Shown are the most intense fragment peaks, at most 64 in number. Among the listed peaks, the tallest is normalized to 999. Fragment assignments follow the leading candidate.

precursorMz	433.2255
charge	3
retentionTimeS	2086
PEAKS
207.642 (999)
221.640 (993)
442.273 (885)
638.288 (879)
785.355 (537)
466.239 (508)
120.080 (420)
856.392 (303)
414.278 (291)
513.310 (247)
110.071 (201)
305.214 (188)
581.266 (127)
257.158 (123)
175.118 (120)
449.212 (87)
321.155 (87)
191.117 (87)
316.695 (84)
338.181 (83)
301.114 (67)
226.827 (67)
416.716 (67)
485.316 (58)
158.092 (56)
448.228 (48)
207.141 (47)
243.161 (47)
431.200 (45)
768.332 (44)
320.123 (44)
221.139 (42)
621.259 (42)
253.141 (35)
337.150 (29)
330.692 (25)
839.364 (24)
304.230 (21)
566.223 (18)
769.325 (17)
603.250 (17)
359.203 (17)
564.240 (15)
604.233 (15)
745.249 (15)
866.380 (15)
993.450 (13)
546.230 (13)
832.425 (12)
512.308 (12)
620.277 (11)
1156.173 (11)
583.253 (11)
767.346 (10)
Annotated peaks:
175.118  y1
338.181  y2
466.239  y3
581.266  y4
638.288  y5
785.355  y6
856.392  y7
442.273  b1
221.640  b1(2+)
513.310  b2
257.158  b2(2+)
330.692  b3(2+)
359.203  b4(2+)
832.425  b5
416.716  b5(2+)
158.092  y1-17
321.155  y2-17
448.228  y3-18
449.212  y3-17
564.240  y4-17
620.277  y5-18
621.259  y5-17
767.346  y6-18
768.332  y6-17
839.364  y7-17
414.278  a1
485.316  a2
301.114  int(GDQ)
320.123  int(FGD)
110.071  Imm-H
120.080  Imm-F
305.214  cleaved tag
Call: [+304.2071]-HAFGDQYR (99%)
Elemental formula: C52[13C]7H85N15[15N]2O16
Theoretical neutral mass: 1296.6536 Da
Matched intensity: 80%
Bonds covered: 7 of 7
From protein: Isocitrate dehydrogenase [NADP] (icdA, Q6MH39)
Location: 133-140
Residues whose order the peaks leave open: none

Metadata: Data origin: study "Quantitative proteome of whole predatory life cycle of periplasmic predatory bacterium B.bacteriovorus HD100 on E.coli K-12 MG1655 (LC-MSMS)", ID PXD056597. This one is from Bdellovibrio bacteriovorus HD100. Recorded for this sample: strain: HD100 and K-12 MG1655; material: cell pellet; genotype: wild type; medium: Ca/HEPES buffer. The sample was digested using trypsin. The peptides were measured on Orbitrap Fusion Lumos.